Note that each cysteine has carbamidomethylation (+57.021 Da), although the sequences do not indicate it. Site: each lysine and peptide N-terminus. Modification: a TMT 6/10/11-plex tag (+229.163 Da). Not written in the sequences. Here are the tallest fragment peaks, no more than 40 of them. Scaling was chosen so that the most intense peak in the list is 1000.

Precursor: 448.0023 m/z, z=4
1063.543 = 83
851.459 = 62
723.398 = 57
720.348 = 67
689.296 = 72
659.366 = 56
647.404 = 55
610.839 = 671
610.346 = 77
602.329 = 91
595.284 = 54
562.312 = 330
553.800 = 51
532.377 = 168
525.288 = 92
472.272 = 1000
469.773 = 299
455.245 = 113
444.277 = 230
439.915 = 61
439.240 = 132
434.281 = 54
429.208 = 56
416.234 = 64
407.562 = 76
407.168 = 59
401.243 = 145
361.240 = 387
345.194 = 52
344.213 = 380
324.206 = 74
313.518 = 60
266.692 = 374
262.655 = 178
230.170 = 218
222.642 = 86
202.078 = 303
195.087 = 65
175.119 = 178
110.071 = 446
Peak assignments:
| m/z | ion |
|---|---|
| 110.07 | immonium H |
| 175.12 | y1 |
| 195.09 | int HG |
| 230.17 | intact tag |
| 266.69 | y2²⁺ |
| 313.52 | y6³⁺ |
| 324.21 | y3²⁺ |
| 344.21 | b1 |
| 401.24 | y5²⁺ |
| 407.17 | int HGPN(deam) |
| 407.56 | y9³⁺ |
| 439.92 | y10³⁺ |
| 444.28 | a2 |
| 455.25 | b2-NH3 |
| 469.77 | y6²⁺ |
| 472.27 | b2 |
| 525.29 | y7-NH3²⁺ |
| 532.38 | y2 |
| 553.80 | y8-NH3²⁺ |
| 562.31 | y8²⁺ |
| 602.33 | y9-NH3²⁺ |
| 610.84 | y9²⁺ |
| 647.40 | y3 |
| 659.37 | y10²⁺ |
| 723.40 | b5 |
| 851.46 | b6 |
Possible identities:
  NQPPGQHGPN(deam)KR - 99%
Molecular formula: C71[13C]8H127N23[15N]2O22; Monoisotopic mass: 1787.9797 Da; Precursor mass error: +0.2 ppm; Share of listed intensity explained: 76%; Bond coverage: 10 of 11; Measured neutral mass: 1787.980 Da; Residues the ladder does not order: G8-P9

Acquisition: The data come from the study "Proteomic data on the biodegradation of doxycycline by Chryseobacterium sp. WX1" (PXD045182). The sample analysed here came from Chryseobacterium sp. P567. The sample: strain: WX1; material: cells; time: 24 h; medium: doxycycline degradation medium. The peptides result from digestion with trypsin. MS2 spectra: HCD, acquired on Orbitrap Exploris 480.